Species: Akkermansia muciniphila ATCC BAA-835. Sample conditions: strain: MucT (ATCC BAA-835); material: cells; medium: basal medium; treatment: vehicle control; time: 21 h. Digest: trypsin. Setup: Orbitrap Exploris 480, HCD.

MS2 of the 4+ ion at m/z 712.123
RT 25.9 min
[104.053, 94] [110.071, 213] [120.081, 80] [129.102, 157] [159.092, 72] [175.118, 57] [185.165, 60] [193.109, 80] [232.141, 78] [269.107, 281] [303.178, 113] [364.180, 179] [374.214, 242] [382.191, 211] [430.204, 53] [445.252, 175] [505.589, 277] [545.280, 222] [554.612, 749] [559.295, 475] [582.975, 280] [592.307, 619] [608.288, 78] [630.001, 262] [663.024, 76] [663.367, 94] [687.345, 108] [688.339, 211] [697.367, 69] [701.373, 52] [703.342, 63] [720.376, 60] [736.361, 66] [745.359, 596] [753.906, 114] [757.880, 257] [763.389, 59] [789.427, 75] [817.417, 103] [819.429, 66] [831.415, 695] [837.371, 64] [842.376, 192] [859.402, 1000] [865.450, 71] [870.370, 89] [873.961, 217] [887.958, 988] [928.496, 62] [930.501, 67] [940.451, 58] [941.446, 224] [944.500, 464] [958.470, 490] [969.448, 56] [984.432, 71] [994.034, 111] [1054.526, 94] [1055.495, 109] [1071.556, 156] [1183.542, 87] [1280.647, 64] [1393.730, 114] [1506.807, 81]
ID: HMLPELKREHGADFIIVNGENAAAGR
Confidence: 0.90
Runners-up: none in contention
Modifications: none
Source protein: Metallophosphoesterase (Amuc_0072, B2ULC8)
Position in protein: 21-46
Protein's organism: Akkermansia muciniphila
Measured neutral mass: 2844.463 Da
Stretches of unproven order: H1-M2, P4-E5, L6-D13
Fragment ions: 175.118 is y1; 232.141 is y2; 303.178 is y3; 374.214 is y4; 445.252 is y5; 559.295 is y6; 688.339 is y7; 745.359 is y8; 859.402 is y9; 430.204 is y9^2; 958.470 is y10; 1071.556 is y11; 269.107 is b2; 382.191 is b3; 608.288 is b5; 757.880 is b13^2; 505.589 is b13^3; 831.415 is b14^2; 554.612 is b14^3; 887.958 is b15^2; 592.307 is b15^3; 944.500 is b16^2; 630.001 is b16^3; 994.034 is b17^2; 663.024 is b17^3; 842.376 is y9-NH3; 940.451 is y10-H2O; 941.446 is y10-NH3; 1054.526 is y11-NH3; 364.180 is b3-H2O; 104.053 is immonium M; 110.071 is immonium H; 120.081 is immonium F